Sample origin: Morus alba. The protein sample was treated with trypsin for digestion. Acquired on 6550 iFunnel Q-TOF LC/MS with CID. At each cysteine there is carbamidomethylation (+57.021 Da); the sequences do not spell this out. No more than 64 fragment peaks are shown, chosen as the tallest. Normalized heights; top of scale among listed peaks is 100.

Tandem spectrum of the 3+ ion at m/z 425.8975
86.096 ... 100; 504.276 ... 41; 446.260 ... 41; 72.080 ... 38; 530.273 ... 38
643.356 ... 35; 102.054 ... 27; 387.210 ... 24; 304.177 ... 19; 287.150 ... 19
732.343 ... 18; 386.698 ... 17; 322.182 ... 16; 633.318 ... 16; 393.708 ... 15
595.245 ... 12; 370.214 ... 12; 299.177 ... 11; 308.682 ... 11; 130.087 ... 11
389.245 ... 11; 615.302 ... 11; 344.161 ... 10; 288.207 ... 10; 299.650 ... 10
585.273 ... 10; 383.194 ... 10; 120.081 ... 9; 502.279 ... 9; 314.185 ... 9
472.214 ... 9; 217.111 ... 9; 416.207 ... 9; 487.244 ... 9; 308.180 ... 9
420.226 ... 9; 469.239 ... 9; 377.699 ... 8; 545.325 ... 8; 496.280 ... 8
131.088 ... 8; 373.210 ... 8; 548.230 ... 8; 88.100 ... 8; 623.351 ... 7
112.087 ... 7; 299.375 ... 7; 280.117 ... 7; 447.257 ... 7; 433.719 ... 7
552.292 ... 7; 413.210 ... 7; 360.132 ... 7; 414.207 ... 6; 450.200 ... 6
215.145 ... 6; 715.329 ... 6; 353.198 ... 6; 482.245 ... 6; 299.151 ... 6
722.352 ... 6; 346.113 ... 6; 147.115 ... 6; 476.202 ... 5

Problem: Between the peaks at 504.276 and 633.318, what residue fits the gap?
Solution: Peak-to-peak difference 129.042; matches glutamate (E), residue mass 129.043.

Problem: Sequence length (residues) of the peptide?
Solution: It contains 10 residues.

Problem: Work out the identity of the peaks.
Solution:
86.096: imm. L/I
504.276: y_4
530.273: b_4
643.356: b_5
102.054: imm. E
304.177: b_2
287.150: b_2-NH3
386.698: b_6(2+)
322.182: b_5(2+)
633.318: y_5
389.245: y_3
615.302: y_5-H2O
288.207: y_2
120.081: imm. F
502.279: a_4
487.244: y_4-NH3
420.226: precursor-NH3(3+)
377.699: b_6-H2O(2+)
112.087: imm. R-NH3

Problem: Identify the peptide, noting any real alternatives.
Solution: FRPELEDTLR - near certain, 99%

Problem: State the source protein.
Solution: glucan endo-1,3-beta-D-glucosidase (L484_027431, W9SMB5, Morus notabilis), residues 180 to 189.